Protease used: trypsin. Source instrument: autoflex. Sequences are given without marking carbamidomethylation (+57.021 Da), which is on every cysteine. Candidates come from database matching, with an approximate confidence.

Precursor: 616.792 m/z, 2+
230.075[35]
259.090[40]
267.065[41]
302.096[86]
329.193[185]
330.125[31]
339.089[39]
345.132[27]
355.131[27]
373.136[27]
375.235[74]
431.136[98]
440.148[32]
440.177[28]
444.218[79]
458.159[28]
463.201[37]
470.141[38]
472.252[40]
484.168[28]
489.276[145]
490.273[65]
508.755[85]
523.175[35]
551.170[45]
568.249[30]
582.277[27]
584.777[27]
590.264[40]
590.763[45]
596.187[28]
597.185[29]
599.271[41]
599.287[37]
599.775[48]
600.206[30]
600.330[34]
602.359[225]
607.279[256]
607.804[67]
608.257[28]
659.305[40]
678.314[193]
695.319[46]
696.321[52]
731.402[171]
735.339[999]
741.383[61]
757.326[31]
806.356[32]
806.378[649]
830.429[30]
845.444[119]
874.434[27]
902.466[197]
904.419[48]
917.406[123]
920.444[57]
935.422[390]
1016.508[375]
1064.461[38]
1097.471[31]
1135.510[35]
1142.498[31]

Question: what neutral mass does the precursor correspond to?
1231.569 Da; that is (m/z − 1.00728) times 2.

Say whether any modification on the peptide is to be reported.
Negative.

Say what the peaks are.
375.24 y3
472.25 y4-NH3
489.28 y4
508.76 y9^2
602.36 y5
731.40 y6
845.44 y7
902.47 y8
1016.51 y9

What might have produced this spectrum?
TDNGNELNTVR (almost certain)

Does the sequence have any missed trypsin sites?
None were missed.